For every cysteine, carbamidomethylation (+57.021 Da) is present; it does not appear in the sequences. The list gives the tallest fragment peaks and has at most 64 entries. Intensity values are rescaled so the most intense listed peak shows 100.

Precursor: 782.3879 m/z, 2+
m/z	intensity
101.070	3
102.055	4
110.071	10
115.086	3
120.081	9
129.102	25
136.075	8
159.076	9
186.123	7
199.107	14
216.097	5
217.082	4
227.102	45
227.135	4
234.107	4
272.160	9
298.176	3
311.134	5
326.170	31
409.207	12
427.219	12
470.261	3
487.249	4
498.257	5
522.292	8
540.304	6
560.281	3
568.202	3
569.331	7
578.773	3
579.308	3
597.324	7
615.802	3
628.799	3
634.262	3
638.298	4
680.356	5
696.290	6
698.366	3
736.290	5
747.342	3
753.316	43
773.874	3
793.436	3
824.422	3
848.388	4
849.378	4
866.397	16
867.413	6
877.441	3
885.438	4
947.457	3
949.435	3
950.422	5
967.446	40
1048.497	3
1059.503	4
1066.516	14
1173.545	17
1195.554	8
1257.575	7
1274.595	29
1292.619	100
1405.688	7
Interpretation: TGLPEVTIGKCSSNT
Chance of being right: 99%
Modified residues: only the fixed ones
Calculated monoisotopic mass: 1562.7610 Da
Mass error: +0.1 ppm
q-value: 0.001
Source protein: BPI fold-containing family A member 2 (Bpifa2, P07743)
Protein positions: 151-165
Organism: Mus musculus
Peak assignments: 102.055: y1-H2O | 159.076: b2 | 186.123: internal GK | 199.107: internal PE-CO | 216.097: y2-H2O | 217.082: y2-NH3 | 227.102: internal PE | 234.107: y2 | 272.160: b3 | 326.170: internal PEV | 427.219: internal PEVT | 470.261: a5 | 498.257: b5 | 540.304: internal PEVTI | 568.202: y5 | 569.331: a6 | 579.308: b6-H2O | 597.324: b6 | 638.298: y12-NH3²⁺ | 680.356: b7-H2O | 696.290: y6 | 698.366: b7 | 736.290: y7-NH3 | 753.316: y7 | 773.874: parent-NH3²⁺ | 793.436: b8-H2O | 848.388: y8-H2O | 849.378: y8-NH3 | 866.397: y8 | 949.435: y9-H2O | 950.422: y9-NH3 | 967.446: y9 | 1048.497: y10-H2O | 1066.516: y10 | 1195.554: y11 | 1274.595: y12-H2O | 1292.619: y12 | 1405.688: y13

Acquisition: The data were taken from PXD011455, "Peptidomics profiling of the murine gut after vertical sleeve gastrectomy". Species sampled: Mus musculus. Sample details: extract: 80% acetonitrile supernatant, HLB solid phase extraction, reduced and alkylated peptides. Peptides analyzed as is, no protease digest. Tandem mass spectra were obtained on Q Exactive.